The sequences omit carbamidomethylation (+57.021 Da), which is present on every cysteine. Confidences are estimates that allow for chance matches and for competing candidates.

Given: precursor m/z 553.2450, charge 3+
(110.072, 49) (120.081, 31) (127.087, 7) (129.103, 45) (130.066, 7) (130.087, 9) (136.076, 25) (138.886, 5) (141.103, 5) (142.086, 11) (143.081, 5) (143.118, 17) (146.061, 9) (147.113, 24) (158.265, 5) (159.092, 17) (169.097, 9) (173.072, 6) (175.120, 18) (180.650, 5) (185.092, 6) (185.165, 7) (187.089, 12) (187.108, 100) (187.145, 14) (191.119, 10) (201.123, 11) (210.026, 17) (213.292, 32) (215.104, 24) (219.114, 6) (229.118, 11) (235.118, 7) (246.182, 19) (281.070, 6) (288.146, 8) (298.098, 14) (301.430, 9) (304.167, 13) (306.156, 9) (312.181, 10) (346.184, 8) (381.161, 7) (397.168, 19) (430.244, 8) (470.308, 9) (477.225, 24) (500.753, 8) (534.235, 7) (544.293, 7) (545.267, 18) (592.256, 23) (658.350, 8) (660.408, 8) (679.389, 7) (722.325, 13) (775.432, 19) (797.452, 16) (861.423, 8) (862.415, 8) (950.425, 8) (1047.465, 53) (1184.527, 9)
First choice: DVVCHPTAWDMGNR
Confidence in the match: confident, 99%
Mods: only the fixed ones | Backbone bonds with an ion: 8 of 13 | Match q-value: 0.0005 | Protein: Angiotensin-converting enzyme (ace2, E7F9E5) | Residues: 339-352 | Organism: Danio rerio | Precursor neutral mass: 1656.713 Da | Stretches of unproven order: D1-V2, V3-C4, T7-W9, G12-N13
Peak identities:
(110.072, 49)(imm(H)) (120.081, 31)(?) (127.087, 7)(?) (129.103, 45)(?) (130.066, 7)(?) (130.087, 9)(?) (136.076, 25)(?) (138.886, 5)(?) (141.103, 5)(?) (142.086, 11)(?) (143.081, 5)(?) (143.118, 17)(?) (146.061, 9)(?) (147.113, 24)(?) (158.265, 5)(?) (159.092, 17)(imm(W)) (169.097, 9)(?) (173.072, 6)(?) (175.120, 18)(y1) (180.650, 5)(?) (185.092, 6)(?) (185.165, 7)(?) (187.089, 12)(?) (187.108, 100)(a2) (187.145, 14)(?) (191.119, 10)(?) (201.123, 11)(?) (210.026, 17)(?) (213.292, 32)(?) (215.104, 24)(b2) (219.114, 6)(?) (229.118, 11)(?) (235.118, 7)(?) (246.182, 19)(?) (281.070, 6)(?) (288.146, 8)(?) (298.098, 14)(?) (301.430, 9)(?) (304.167, 13)(?) (306.156, 9)(?) (312.181, 10)(?) (346.184, 8)(y3) (381.161, 7)(y6-NH3²⁺) (397.168, 19)(VCH internal) (430.244, 8)(?) (470.308, 9)(?) (477.225, 24)(y4) (500.753, 8)(?) (534.235, 7)(?) (544.293, 7)(?) (545.267, 18)(?) (592.256, 23)(y5) (658.350, 8)(?) (660.408, 8)(?) (679.389, 7)(?) (722.325, 13)(y12²⁺) (775.432, 19)(?) (797.452, 16)(?) (861.423, 8)(?) (862.415, 8)(?) (950.425, 8)(y8) (1047.465, 53)(y9) (1184.527, 9)(y10)

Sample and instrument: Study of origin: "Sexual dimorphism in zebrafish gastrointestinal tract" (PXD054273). The sample under study is from Danio rerio. Sample conditions: material: gastrointestinal tract. The peptides result from digestion with trypsin. Acquisition: HCD on Q Exactive HF.